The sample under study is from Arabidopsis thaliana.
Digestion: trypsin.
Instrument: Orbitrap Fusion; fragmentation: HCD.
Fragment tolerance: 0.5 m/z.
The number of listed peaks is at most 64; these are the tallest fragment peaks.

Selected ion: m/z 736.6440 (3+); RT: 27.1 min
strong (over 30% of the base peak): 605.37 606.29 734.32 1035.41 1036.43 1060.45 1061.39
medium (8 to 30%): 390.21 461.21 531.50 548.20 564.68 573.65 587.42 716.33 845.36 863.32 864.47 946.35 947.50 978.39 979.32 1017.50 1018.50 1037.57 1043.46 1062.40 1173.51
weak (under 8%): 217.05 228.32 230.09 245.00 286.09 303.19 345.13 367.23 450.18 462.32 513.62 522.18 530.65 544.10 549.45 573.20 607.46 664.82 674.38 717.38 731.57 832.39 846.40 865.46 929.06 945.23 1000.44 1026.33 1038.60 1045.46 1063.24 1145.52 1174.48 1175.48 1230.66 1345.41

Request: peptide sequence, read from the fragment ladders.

Precursor at m/z 736.6440 and 3+, hence neutral mass 2206.910 Da.

y series, read from the C-terminus, starting from water plus a proton (19.018):
y2 303.19: +284.17 = a gap that fits F + H, or H + M(+15.99), or K/Q + R (order open)
y3 390.21: +87.02 = S
y4 461.21: +71.00 = A
y5 548.20: +86.99 = S
y6 605.37: +57.17 = G
y7 734.32: +128.95 = E
y8 863.32: +129.00 = E
y9 978.39: +115.07 = D
y10 1035.41: +57.02 = G
From the last y ion to the intact peptide (MH+): 1172.51 = a gap that this step does not resolve

b series (read from the N-terminus; start 1.007, a proton):
b(n) 716.33: +715.32 = a gap that this step does not resolve
b(n) 946.35: +230.02 = a gap that fits D + D, or E + T, or M + V (order open)
b(n) 1060.45: +114.10 = N
b(n) 1173.51: +113.06 = L/I
b(n) 1345.41: +171.90 = a gap that fits A + T, or D + G (order open)

Result: <gap 715.32><gap 230.02>NLGDEEGSAS<gap 284.17>, incomplete where a mass is shown. Each L may be isoleucine.

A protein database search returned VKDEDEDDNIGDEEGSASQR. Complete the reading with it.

715.32: VKDEDE, 715.302 by calculation
230.02: DD, 230.054 by calculation
284.17: QR, 284.160 by calculation
The peptide's calculated mass is 2206.910 Da.

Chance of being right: 99%
Assigned peaks: 303.19 y(2) | 390.21 y(3) | 461.21 y(4) | 462.32 y(4)+i | 530.65 b(9)^2 | 548.20 y(5) | 587.42 b(10)^2 | 605.37 y(6) | 606.29 y(6)+i | 716.33 b(6) | 734.32 y(7) | 845.36 y(8)-H2O | 863.32 y(8) | 864.47 y(8)+i | 946.35 b(8) | 947.50 b(8)+i | 978.39 y(9) | 979.32 y(9)+i | 1017.50 b(19)^2 | 1035.41 y(10) | 1036.43 y(10)+i | 1043.46 b(9)-NH3 | 1060.45 b(9) | 1061.39 b(9)+i | 1173.51 b(10) | 1174.48 b(10)+i | 1345.41 b(12)